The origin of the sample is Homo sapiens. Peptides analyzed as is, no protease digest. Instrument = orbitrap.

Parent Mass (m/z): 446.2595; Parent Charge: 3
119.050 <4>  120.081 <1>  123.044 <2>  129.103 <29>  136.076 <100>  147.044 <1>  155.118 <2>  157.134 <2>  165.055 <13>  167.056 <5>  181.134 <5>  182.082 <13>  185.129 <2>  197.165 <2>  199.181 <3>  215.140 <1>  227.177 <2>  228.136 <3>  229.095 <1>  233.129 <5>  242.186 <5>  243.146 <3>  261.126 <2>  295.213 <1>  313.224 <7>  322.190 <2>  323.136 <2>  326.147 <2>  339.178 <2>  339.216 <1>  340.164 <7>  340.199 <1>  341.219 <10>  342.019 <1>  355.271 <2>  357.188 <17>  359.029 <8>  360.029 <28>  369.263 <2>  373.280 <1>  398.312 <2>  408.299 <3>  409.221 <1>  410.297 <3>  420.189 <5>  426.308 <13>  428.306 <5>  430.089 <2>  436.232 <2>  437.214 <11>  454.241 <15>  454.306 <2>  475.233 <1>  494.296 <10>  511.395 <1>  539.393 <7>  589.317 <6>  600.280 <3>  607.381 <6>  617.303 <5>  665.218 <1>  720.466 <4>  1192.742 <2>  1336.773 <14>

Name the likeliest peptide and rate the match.
KNNPYLIKALY
Estimated probability: 0.99

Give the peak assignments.
136.076 = immonium Y | 157.134 = AL-CO internal | 182.082 = y1 | 185.129 = AL internal | 199.181 = LI-CO internal | 227.177 = LI internal | 229.095 = NN internal | 233.129 = PY-CO internal | 242.186 = IK internal | 243.146 = b2 | 261.126 = PY internal | 313.224 = IKA internal | 326.147 = NNP internal | 339.178 = b3-H2O | 340.164 = b3-NH3 | 355.271 = LIK internal | 357.188 = b3 | 426.308 = LIKA internal | 436.232 = b4-H2O | 437.214 = b4-NH3 | 454.241 = b4 | 494.296 = y4 | 600.280 = b5-NH3 | 607.381 = y5 | 617.303 = b5 | 720.466 = y6

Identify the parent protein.
Protein VAC14 homolog (VAC14, Q08AM6), residues 688 to 698.

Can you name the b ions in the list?
b2, b3, b4 and b5.

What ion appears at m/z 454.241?
Ion b4 is the peak at m/z 454.241: the first 4 residues (KNNP), charge 1+.

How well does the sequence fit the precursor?
By calculation the m/z is 446.2590, which means an error of +1.2 ppm.